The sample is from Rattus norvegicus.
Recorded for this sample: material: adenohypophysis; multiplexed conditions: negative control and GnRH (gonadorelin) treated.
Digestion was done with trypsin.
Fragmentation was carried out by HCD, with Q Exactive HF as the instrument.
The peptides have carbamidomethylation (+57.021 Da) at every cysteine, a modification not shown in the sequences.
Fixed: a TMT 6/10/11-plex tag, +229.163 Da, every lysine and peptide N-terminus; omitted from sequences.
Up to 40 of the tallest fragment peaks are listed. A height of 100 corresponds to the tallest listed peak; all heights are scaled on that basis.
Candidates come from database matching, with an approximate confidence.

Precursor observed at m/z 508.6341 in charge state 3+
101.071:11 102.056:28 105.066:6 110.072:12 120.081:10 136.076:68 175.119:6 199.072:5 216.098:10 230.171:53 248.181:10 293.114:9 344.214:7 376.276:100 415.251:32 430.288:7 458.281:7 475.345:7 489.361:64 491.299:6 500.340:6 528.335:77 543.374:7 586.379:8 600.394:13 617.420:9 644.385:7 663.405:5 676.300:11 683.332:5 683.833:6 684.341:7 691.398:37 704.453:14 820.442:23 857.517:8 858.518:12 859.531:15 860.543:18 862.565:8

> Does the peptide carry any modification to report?
The answer is no.

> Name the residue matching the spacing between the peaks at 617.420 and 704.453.
Measured gap 87.033 versus residue mass 87.032: a match to serine (S).

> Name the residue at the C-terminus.
Residue: lysine (K).

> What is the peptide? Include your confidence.
- NALYESQLK (firm, 99%)

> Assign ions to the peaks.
{"101.07": "imm Q", "102.06": "imm E", "136.08": "imm Y", "216.10": "internal SQ", "230.17": "tag ion", "293.11": "internal YE", "344.21": "b1+", "376.28": "y1+", "415.25": "b2+", "489.36": "y2+", "500.34": "a3+", "528.34": "b3+", "600.39": "y3-NH3+", "617.42": "y3+", "663.41": "a4+", "691.40": "b4+", "704.45": "y4+", "820.44": "b5+"}

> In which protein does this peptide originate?
Transmembrane protein 181 (Tmem181, A0A8I6GD86), residues 502 to 510.

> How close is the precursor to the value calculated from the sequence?
The m/z calculates to 508.6326, so the error is +2.9 ppm.

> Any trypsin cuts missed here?
No site was missed.

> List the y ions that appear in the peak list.
y1, y2, y3 and y4.